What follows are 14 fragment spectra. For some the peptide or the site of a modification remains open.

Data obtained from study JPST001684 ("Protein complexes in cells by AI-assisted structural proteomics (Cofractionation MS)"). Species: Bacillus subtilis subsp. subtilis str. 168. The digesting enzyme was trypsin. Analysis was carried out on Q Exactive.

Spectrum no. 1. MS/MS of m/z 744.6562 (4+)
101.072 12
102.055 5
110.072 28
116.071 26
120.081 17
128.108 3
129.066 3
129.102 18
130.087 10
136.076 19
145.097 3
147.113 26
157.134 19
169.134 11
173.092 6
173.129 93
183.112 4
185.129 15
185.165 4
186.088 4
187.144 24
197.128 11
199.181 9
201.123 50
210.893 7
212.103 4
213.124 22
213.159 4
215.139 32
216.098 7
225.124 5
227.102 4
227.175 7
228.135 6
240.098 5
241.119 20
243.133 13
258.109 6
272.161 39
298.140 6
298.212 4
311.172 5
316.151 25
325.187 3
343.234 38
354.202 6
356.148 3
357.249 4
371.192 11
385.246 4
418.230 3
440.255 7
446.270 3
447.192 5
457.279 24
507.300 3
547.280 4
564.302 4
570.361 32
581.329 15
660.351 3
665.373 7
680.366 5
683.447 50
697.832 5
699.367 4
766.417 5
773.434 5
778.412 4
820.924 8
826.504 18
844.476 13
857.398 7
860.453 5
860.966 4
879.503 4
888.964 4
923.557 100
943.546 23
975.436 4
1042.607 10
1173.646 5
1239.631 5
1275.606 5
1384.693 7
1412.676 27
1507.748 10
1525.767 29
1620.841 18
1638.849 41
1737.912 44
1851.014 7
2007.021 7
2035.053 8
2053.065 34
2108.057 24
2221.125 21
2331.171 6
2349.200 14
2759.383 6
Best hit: unknown
Precursor neutral mass: 2974.596 Da

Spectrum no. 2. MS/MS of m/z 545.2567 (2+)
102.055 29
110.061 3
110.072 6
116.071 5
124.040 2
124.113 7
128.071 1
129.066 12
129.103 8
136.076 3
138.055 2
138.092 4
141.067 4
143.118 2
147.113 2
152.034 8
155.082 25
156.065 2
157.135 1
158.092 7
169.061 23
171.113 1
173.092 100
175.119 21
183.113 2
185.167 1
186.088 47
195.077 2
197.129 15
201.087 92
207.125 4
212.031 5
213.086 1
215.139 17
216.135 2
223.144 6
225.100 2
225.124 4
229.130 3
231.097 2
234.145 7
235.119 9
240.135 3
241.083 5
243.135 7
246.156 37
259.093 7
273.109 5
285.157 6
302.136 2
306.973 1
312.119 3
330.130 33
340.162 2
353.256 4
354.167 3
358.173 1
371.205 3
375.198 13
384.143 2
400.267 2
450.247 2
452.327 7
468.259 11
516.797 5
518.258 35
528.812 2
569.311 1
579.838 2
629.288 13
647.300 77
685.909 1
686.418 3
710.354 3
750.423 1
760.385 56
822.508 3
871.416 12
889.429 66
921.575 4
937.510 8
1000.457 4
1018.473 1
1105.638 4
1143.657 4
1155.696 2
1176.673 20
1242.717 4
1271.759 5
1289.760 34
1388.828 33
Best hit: AEEIEE[Methyl]EAR
Certainty: 85%
Chemical formula: C44H72N12O20
Theoretical neutral mass: 1088.4986 Da
From protein: Global transcriptional regulator CodY (codY, P39779)
Precursor neutral mass: 1088.499 Da
Labelled peaks:
ion	m/z
y1	175.119
y2	246.156
y3	375.198
y4	518.258
y5	647.300
y6	760.385
y7	889.429
y8	1018.473
b2	201.087
b3	330.130
y1-NH3	158.092
y2-NH3	229.130
y3-NH3	358.173
y5-H2O	629.288
y7-H2O	871.416
y8-H2O	1000.457
b3-H2O	312.119
a2	173.092
a3	302.136
int(EI-CO)	215.139
int(EI-H2O)	225.124
int(EE-CO)	231.097
int(EE-H2O)	241.083
int(EI)	243.135
int(EE)	259.093
int(EE[Methyl])	273.109
imm(E)	102.055

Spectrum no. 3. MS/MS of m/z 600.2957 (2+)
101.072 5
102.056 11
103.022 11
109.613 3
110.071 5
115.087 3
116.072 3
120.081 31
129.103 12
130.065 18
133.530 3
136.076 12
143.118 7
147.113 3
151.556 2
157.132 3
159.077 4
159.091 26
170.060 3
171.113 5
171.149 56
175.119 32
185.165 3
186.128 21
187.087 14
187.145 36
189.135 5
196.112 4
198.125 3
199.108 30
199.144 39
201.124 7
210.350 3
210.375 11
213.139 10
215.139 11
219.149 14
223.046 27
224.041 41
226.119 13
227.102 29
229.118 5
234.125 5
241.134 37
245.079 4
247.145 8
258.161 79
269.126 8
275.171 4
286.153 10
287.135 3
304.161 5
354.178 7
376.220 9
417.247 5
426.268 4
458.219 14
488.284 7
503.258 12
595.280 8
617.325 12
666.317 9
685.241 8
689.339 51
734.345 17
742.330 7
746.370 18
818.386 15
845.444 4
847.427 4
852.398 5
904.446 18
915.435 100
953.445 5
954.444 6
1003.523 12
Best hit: unassigned
Precursor neutral mass: 1198.577 Da

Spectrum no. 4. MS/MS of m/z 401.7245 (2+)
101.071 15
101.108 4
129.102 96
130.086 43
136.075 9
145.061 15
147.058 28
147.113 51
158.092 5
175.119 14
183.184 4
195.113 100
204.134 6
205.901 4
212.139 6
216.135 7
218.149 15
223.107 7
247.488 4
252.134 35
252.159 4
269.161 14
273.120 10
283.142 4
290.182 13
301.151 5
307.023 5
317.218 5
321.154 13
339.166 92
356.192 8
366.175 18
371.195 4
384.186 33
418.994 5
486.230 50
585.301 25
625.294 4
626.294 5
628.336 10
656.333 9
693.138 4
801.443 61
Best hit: RAE[Methyl]DVAK
Certainty: 40%
Close rivals: R[Methyl]AEDVAK 30%; RAED[Methyl]VAK 20%
The fragments leave the site open.
From protein: Small ribosomal subunit protein uS5 (rpsE, P21467)
Precursor neutral mass: 801.434 Da
Labelled peaks (first sequence):
ion	m/z
y1	147.113
y2	218.149
y3	317.218
b4	486.230
b5	585.301
b6	656.333
y1-H2O	129.102
y1-NH3	130.086
a6	628.336
imm(K)	101.108

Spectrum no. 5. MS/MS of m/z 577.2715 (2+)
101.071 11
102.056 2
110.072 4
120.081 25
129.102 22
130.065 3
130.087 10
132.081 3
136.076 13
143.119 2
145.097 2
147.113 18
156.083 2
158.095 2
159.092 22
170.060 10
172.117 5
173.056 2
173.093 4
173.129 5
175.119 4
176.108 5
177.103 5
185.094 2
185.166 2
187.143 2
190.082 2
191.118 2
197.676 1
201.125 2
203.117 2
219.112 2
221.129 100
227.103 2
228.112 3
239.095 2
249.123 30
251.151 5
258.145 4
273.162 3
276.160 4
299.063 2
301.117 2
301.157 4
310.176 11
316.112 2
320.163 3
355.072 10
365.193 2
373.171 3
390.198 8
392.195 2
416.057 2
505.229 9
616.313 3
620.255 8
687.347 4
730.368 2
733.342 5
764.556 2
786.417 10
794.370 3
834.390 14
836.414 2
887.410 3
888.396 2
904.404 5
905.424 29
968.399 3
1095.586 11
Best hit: TFATLDN[Deamidated]NEK
Certainty: 95%
Chemical formula: C49H76N12O20
Theoretical neutral mass: 1152.5299 Da
From protein: Leucine--tRNA ligase (leuS, P36430)
Precursor neutral mass: 1152.528 Da
Labelled peaks:
ion	m/z
y1	147.113
y2	276.160
y3	390.198
y4	505.229
y5	620.255
y6	733.342
y7	834.390
y8	905.424
b2	249.123
b3	320.163
y1-H2O	129.102
y1-NH3	130.087
y2-H2O	258.145
y3-NH3	373.171
y8-H2O	887.410
y8-NH3	888.396
a2	221.129
int(AT-CO)	145.097
int(AT)	173.093
int(FA-CO)	191.118
int(FA)	219.112
imm(E)	102.056
imm(F)	120.081

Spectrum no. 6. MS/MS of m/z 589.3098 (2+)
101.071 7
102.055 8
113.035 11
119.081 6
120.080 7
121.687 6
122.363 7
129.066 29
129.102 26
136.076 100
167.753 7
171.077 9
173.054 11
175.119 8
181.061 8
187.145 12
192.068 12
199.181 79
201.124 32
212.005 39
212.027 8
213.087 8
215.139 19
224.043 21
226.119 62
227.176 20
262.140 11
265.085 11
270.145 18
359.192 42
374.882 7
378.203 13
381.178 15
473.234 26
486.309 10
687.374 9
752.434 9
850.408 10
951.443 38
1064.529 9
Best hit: ILTM[Dioxidation]TINPDK
Certainty: 90%
Chemical formula: C50H88N12O18S
Theoretical neutral mass: 1176.6060 Da
From protein: Polyribonucleotide nucleotidyltransferase (pnp, P50849)
Precursor neutral mass: 1176.605 Da
Labelled peaks:
ion	m/z
y2	262.140
y3	359.192
y4	473.234
y6	687.374
y7	850.408
y8	951.443
y9	1064.529
b2	227.176
y1-H2O	129.102
a2	199.181

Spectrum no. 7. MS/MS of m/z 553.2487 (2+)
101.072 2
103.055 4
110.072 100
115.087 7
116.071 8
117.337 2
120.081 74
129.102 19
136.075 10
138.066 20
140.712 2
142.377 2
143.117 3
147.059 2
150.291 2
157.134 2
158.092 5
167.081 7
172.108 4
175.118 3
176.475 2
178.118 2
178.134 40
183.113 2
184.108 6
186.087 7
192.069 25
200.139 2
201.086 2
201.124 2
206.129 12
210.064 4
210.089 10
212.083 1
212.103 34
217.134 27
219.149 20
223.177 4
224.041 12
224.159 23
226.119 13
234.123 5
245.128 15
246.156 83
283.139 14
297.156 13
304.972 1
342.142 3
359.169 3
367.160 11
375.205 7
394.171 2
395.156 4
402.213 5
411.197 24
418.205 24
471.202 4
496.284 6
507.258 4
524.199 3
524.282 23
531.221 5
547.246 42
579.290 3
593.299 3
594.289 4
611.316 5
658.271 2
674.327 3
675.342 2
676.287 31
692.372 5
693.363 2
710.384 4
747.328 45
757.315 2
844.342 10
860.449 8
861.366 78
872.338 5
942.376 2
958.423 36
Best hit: FPNAEEGDGR[Methyl]
Certainty: 50%
Close rivals: FPNAEEGD[Methyl]GR 25%
The fragments leave the site open.
Precursor neutral mass: 1104.483 Da
Labelled peaks (first sequence):
ion	m/z
y2	246.156
y4	418.205
y5	547.246
y6	676.287
y7	747.328
y8	861.366
y9	958.423
b2	245.128
b3	359.169
y1-NH3	172.108
y6-H2O	658.271
y8-NH3	844.342
y9-NH3++	471.202
b3-NH3	342.142
a2	217.134
int(NA-CO)	158.092
int(PN-CO)	184.108
int(NA)	186.087
int(AE)	201.086
int(PN)	212.103
int(PNA)	283.139
imm(F)	120.081

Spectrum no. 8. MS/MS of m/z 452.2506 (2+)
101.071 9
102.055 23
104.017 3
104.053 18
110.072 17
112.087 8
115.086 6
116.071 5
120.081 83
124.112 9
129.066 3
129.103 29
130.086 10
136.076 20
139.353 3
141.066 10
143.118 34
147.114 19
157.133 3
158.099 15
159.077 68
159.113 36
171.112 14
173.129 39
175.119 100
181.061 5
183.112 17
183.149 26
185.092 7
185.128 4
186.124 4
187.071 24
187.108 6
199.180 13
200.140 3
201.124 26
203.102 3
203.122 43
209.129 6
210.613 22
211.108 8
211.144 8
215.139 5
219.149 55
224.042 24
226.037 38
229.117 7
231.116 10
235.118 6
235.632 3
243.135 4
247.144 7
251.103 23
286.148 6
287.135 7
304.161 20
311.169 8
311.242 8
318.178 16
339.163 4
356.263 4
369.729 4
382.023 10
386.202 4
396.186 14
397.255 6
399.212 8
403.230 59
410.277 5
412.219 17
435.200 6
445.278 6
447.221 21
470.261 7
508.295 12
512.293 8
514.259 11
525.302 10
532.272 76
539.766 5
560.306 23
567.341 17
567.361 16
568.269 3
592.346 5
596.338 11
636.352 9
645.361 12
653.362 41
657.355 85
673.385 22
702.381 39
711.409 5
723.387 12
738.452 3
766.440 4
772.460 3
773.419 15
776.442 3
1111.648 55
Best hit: FVPIE[Methyl]ER
Certainty: 85%
Chemical formula: C42H66N10O12
Theoretical neutral mass: 902.4862 Da
From protein: Citrate synthase 2 (citZ, P39120)
Precursor neutral mass: 902.487 Da
Labelled peaks:
ion	m/z
y1	175.119
y2	304.161
y3	447.221
y4	560.306
y5	657.355
b2	247.144
y2-H2O	286.148
y2-NH3	287.135
a2	219.149
imm(E)	102.055
imm(R-NH3)	112.087
imm(F)	120.081

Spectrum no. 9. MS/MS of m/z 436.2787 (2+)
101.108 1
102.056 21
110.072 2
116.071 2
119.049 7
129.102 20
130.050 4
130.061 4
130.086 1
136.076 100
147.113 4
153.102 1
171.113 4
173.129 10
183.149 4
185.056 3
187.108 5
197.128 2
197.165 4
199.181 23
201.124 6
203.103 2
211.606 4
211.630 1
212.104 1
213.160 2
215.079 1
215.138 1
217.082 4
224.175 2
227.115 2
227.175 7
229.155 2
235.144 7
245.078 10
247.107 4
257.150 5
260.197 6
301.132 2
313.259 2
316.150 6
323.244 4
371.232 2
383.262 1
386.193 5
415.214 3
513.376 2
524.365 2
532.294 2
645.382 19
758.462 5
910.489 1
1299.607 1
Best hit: ILLE[Methyl]EIK
Certainty: 70%
Close rivals: ILLEE[Methyl]IK 15%
The fragments leave the site open.
Precursor neutral mass: 870.543 Da
Labelled peaks (first sequence):
ion	m/z
y1	147.113
y2	260.197
y4	532.294
y5	645.382
y6	758.462
b2	227.175
y1-H2O	129.102
y1-NH3	130.086
y3-H2O	371.232
a2	199.181
imm(K)	101.108
imm(E)	102.056

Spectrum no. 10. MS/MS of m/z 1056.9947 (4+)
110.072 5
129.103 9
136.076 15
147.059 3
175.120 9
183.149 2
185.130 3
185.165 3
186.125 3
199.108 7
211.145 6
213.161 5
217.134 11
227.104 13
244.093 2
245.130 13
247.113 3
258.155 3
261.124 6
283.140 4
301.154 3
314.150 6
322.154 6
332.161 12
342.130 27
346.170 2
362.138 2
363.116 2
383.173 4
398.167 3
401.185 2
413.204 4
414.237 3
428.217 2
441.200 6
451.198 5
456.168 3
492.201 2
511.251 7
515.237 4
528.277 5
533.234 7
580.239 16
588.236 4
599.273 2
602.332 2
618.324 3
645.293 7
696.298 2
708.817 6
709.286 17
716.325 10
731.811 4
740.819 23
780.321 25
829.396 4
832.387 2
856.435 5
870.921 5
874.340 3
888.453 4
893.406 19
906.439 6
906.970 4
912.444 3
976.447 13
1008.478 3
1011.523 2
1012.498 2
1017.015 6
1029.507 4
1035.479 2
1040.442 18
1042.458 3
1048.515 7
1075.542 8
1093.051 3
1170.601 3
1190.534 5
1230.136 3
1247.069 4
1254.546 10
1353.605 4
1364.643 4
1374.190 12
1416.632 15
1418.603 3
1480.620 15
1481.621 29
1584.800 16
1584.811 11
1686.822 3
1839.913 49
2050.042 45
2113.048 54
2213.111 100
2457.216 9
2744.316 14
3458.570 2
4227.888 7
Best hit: GKDINPEFQIGAMVSHVPIYPFSSNPEDVM[Dioxidation]LAEEEM[Oxidation]R
Certainty: 15%
Close rivals: GKDINPEFQIGAM[Oxidation]VSHVPIYPFSSNPEDVM[Dioxidation]LAEEEMR 15%; GKDINPEFQIGAM[Oxidation]VSHVPIYPFSSNPEDVMLAEEEM[Dioxidation]R 5%
The fragments leave the site open.
Precursor neutral mass: 4223.950 Da
Labelled peaks (first sequence):
ion	m/z
y1	175.120
y2	322.154
y3	451.198
y4	580.239
y5	709.286
y6	780.321
y7	893.406
b2	186.125
b3	301.154
b4	414.237
b5	528.277
b9	1029.507
y2-CH4SO	258.155
y6-CH4SO	716.325
b3-H2O	283.140
b4-NH3++	199.108
b5-NH3	511.251
imm(H)	110.072
imm(Y)	136.076

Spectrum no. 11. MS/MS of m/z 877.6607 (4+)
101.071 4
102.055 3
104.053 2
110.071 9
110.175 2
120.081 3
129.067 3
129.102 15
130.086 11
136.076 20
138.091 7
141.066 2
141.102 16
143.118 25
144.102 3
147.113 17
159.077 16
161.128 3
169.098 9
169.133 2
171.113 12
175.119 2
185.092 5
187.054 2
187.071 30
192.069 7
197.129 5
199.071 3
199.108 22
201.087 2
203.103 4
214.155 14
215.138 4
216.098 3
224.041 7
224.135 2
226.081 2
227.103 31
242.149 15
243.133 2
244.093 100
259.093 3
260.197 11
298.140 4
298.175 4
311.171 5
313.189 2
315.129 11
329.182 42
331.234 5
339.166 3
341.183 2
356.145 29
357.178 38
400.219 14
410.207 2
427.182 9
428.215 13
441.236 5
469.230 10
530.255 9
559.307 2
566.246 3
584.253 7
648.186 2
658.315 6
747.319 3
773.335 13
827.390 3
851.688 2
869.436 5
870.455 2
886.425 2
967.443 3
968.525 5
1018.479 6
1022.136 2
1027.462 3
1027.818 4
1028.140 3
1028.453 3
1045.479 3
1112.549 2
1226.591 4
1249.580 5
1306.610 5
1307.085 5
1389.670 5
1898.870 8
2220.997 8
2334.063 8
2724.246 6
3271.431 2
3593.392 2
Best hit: unassigned
Precursor neutral mass: 3506.614 Da

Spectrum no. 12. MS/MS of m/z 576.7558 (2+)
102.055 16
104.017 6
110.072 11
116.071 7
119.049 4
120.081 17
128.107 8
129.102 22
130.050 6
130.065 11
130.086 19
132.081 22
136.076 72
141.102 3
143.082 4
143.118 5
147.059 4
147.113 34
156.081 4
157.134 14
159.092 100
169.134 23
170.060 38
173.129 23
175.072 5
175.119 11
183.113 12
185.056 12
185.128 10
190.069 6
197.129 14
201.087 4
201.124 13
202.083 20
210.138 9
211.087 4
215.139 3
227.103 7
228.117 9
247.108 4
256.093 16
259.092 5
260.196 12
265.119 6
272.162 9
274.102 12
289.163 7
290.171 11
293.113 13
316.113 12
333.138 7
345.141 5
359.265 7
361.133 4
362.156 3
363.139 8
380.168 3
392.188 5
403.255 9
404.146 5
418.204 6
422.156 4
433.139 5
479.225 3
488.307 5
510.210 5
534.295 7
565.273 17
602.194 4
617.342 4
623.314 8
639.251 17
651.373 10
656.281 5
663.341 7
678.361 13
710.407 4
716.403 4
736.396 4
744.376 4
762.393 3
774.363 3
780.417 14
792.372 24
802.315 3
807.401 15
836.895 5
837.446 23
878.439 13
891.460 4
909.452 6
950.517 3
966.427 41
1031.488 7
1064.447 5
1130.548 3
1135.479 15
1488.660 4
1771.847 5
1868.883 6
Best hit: WC[+71.0371]EEMLE[+14.0157]K
Certainty: 40%
Precursor neutral mass: 1151.497 Da
Labelled peaks:
ion	m/z
y1	147.113
y2	290.171
y3	403.255
y4	534.295
y5	663.341
y7	966.427
b2	361.133
y1-H2O	129.102
y1-NH3	130.086
y2-H2O	272.162
y6-H2O	774.363
a2	333.138
int(C[+71.0371]EE)	433.139
imm(E)	102.055
imm(W)	159.092

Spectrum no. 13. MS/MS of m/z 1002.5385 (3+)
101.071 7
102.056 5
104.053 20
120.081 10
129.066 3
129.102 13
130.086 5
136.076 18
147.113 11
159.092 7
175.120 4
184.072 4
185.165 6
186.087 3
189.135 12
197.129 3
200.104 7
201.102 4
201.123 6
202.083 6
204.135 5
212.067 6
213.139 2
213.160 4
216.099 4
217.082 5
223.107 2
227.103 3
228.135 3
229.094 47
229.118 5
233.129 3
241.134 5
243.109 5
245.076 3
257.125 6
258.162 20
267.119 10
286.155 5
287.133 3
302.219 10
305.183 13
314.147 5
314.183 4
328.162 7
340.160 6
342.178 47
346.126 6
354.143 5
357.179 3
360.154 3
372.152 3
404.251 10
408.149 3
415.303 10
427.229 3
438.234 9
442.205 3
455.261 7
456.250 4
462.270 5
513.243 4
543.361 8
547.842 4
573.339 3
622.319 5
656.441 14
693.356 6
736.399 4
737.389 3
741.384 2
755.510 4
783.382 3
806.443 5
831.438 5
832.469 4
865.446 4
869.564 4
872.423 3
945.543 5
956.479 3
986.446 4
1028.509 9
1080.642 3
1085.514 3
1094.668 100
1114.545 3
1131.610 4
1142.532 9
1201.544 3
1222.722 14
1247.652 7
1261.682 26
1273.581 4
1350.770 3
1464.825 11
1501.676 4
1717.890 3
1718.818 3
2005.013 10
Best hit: NNILSQASQAMLAQANQQPQNVLQLLR[Methyl]
Certainty: 90%
Chemical formula: C127H217N41O41S
Theoretical neutral mass: 3004.5876 Da
From protein: Flagellin (hag, P02968)
Precursor neutral mass: 3004.594 Da
Labelled peaks:
ion	m/z
y1	189.135
y2	302.219
y3	415.303
y4	543.361
y5	656.441
y6	755.510
y7	869.564
y9	1094.668
y9++	547.842
y10	1222.722
y11	1350.770
y12	1464.825
y14++	832.469
b2	229.094
b3	342.178
b4	455.261
b7	741.384
b9	956.479
b2-NH3	212.067
b4-NH3	438.234
a2	201.102
a3	314.183
int(VL-CO)	185.165
int(AN)	186.087
int(QA)	200.104
int(LS)	201.123
int(VL)	213.160
int(SQ)	216.099
int(NI)	228.135
int(NQ)	243.109
int(QQ)	257.125
int(SQA)	287.133
int(QAN)	314.147
int(PQN)	340.160
int(QANQ)	442.205
imm(Q)	101.071
imm(M)	104.053

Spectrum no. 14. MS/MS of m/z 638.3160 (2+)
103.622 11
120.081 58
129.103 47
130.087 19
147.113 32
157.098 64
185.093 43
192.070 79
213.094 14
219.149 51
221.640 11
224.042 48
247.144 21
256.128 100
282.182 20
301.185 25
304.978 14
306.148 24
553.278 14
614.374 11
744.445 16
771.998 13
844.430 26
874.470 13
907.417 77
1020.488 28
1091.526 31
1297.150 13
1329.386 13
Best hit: SPALTAEW[Oxidation]EQK
Certainty: 35%
Precursor neutral mass: 1274.617 Da
Labelled peaks:
ion	m/z
y1	147.113
y7	907.417
y8	1020.488
y9	1091.526
b2	185.093
b3	256.128
y1-H2O	129.103
y1-NH3	130.087
a2	157.098
int(PAL)	282.182